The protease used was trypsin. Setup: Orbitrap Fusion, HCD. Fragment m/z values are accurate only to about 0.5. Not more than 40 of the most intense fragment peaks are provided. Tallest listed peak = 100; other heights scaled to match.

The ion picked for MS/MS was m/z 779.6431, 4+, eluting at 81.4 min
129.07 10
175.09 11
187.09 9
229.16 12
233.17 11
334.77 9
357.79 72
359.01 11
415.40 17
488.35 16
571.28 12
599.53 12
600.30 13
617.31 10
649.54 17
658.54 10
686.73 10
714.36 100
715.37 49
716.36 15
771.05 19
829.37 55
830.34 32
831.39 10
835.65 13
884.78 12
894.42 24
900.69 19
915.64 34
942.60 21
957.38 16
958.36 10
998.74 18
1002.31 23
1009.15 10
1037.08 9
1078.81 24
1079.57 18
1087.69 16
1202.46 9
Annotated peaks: {"175.09": "y1 +R", "488.35": "y4 +EAI", "617.31": "y5 +E", "714.36": "y6 +P", "357.79": "y6(2+)", "829.37": "y7 +D", "415.40": "y7(2+)", "942.60": "y8 +I", "229.16": "b2 +VE", "957.38": "b8", "649.54": "b11(2+) +KLV", "900.69": "b15(2+)", "1037.08": "b18(2+) +TN(+0.98)G", "1087.69": "b19(2+) +T", "1078.81": "b19-18(2+)", "600.30": "y5-17 or b10(2+)", "715.37": "y6 iso1", "830.34": "y7 iso1", "958.36": "b8 iso1"}
Potential peptides: {"VEQRTDLDKLVIEMETN(+0.98)GTIDPEEAIR": "85%", "VEQ(+0.98)RTDLDKLVIEMETNGTIDPEEAIR": "5%"}
Calculated monoisotopic mass: 3114.5391 Da | Error: +1.4 ppm | Matched intensity: 63% | Cleavages seen: 11 of 26 | Neutral mass: 3114.543 Da | Residues whose order the peaks leave open: V1-E2, Q3-D8, K9-V11, I12-E15, T16-G18, E24-I26